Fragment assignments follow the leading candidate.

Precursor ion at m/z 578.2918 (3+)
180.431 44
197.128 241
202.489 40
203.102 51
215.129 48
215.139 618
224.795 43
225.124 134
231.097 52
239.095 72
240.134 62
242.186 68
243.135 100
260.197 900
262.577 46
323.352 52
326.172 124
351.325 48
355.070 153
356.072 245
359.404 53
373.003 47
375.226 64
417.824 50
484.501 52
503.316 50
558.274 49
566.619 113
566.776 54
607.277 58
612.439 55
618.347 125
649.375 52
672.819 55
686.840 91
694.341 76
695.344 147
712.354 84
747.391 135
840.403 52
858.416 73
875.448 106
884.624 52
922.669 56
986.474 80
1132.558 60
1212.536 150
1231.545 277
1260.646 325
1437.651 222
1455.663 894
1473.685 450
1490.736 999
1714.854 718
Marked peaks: int TE-CO (203.102), a2 (215.139), b2-H2O (225.124), int TE (231.097), y2-H2O (242.186), b2 (243.135), y2 (260.197), b3-H2O (326.172), y3 (375.226), y4 (503.316), b9++ (558.274), y9++ (566.776), y5 (618.347), y11-NH3++ (686.840), y11++ (695.344), b6-H2O (712.354), y6 (747.391), b7-H2O (840.403), b7 (858.416), y7 (875.448), b8 (986.474), y9 (1132.558), b10-H2O (1212.536), y10 (1260.646), b12-H2O (1455.663), b12 (1473.685), y12 (1490.736)
Putative peptide: ELTEKEQQEDKDLK (99%)
Monoisotopic mass: 1731.8527 Da | Mass error: +0.5 ppm | Explained intensity: 67% | Backbone bonds with an ion: 10 of 13 | Protein match: Serine--tRNA ligase, cytoplasmic (SES1, P07284) | Residues: 89-102 | Order not shown by the fragments: E1-L2, E6-Q7, L13-K14

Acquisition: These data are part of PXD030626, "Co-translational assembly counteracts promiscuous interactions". Source species: Saccharomyces cerevisiae. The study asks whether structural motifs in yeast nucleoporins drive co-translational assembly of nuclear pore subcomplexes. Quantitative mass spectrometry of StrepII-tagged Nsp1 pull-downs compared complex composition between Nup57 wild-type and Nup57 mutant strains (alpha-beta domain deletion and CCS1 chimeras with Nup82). Sample conditions: material: affinity pull-down eluate. Proteins were cut into peptides with trypsin. Spectra from Orbitrap Fusion Lumos. Processing: isotope clusters collapsed and converted to charge 1; other peaks left as measured.